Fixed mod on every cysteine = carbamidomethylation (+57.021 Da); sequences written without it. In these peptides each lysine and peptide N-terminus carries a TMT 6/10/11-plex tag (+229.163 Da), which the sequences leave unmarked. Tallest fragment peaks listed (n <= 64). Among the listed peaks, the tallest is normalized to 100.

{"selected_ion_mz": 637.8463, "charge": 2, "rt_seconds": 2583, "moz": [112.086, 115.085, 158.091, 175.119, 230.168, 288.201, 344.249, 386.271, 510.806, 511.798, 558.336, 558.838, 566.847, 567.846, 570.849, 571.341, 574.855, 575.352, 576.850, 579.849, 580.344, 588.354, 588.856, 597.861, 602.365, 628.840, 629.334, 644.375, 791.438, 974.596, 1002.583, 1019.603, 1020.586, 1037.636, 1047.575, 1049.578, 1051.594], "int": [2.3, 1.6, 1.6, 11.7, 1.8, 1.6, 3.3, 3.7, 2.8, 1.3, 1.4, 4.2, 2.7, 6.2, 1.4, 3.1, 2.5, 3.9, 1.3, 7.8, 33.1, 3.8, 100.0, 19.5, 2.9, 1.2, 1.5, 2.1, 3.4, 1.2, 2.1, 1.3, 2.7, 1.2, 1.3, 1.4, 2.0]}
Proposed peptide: RFS(+79.97)VSTLR
Estimated confidence: 0.65
Lower-ranked matches: RFS(+79.97)LSSLR, 0.30
The evidence is split between these peptides.
Observed mass: 1273.678 Da
Interpreted peaks under the best match:
- 588.856: precursor-98^2
- 175.119: y1
- 575.352: y5
- 386.271: b1
- 791.438: y7-98
- 602.365: b3-98
- 112.086: imm R-17
- 1002.583: b7-98
- 644.375: y6-98
- 230.168: intact tag
- 288.201: y2
- 158.091: y1-17
- 629.334: precursor-17^2
- 628.840: precursor-18^2

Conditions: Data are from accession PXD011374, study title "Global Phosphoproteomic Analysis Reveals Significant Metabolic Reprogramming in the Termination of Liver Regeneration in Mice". Organism of origin: Mus musculus. Protease for the digest: trypsin. Spectra were recorded on Q Exactive Plus using HCD fragmentation.